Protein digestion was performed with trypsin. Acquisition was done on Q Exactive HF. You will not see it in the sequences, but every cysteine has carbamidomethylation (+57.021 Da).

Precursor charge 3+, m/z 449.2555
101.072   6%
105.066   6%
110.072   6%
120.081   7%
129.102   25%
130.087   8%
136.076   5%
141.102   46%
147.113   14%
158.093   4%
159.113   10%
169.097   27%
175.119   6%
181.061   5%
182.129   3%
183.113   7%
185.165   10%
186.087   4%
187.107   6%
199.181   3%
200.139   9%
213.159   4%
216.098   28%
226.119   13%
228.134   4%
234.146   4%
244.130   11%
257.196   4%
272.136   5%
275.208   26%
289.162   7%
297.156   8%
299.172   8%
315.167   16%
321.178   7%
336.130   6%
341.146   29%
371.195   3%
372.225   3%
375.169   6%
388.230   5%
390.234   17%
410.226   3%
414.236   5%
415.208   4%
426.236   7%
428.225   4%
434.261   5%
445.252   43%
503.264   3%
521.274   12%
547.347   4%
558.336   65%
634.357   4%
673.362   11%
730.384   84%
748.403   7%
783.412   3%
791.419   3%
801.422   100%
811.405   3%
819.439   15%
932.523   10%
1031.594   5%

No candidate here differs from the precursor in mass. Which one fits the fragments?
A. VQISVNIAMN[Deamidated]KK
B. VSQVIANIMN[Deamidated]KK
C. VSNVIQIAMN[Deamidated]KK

Candidate B: VSQVIANIMN[Deamidated]KK. b and y ions matched to peaks: 8 for A, 13 for B and 5 for C.

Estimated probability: 0.99
Identified fragments: 169.097 -> b2-H2O; 275.208 -> y2; 129.102 -> y1-H2O; 390.234 -> y3; 315.167 -> b3; 819.439 -> y7; 147.113 -> y1; 521.274 -> y4; 159.113 -> a2; 932.523 -> y8; 130.087 -> y1-NH3; 297.156 -> b3-H2O; 299.172 -> internal IAN; 748.403 -> y6; 101.072 -> imm Q; 375.169 -> internal MN[Deamidated]K; 187.107 -> b2; 414.236 -> b4; 1031.594 -> y9; 634.357 -> y5; 257.196 -> y2-H2O; 503.264 -> y4-H2O; 372.225 -> y3-H2O; 410.226 -> y7^2